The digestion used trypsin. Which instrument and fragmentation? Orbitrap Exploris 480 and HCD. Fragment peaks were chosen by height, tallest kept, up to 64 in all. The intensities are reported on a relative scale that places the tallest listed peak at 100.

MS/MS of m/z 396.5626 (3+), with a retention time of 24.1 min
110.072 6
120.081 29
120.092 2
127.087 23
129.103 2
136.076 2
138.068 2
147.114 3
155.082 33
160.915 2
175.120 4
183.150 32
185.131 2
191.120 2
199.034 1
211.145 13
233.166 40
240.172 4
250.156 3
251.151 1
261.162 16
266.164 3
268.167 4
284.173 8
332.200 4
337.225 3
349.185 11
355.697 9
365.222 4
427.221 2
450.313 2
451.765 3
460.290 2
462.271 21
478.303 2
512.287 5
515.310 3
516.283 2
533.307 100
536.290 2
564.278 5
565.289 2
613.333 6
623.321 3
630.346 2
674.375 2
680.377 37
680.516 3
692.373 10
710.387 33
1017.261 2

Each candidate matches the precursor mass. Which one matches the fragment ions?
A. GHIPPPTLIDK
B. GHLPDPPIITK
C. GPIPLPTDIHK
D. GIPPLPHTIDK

C fits best. Ion types: b and y; matched: 1 for A, 1 for B, 10 for C and 7 for D.

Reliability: fairly confident, 90%
Fragment matches: H immonium (110.072); a2 (127.087); y1-H2O (129.103); y1 (147.114); b2 (155.082); a3 (240.172); b3-H2O (250.156); y2-H2O (266.164); b3 (268.167); y2 (284.173); a4 (337.225); y6++ (355.697); b4 (365.222); int(LPTD) (427.221); y8-H2O++ (451.765); b5-H2O (460.290); b5 (478.303); y4 (512.287); int(PTDIH) (564.278); y5 (613.333); y6-H2O (692.373); y6 (710.387)